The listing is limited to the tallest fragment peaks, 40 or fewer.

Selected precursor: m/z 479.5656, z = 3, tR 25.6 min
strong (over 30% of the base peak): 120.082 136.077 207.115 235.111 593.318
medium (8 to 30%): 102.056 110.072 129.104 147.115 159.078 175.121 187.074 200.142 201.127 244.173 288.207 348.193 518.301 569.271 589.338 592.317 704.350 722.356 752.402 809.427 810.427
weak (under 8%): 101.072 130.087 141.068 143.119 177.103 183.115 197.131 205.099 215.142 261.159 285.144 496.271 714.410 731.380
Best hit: no confident match

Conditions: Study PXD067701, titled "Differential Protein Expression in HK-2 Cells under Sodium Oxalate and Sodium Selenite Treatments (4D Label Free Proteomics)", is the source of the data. Sample species: Homo sapiens. Recorded for this sample: strain: HK-2; material: cells. Proteins were cut into peptides with trypsin. Fragmentation by HCD; spectra measured on Q Exactive.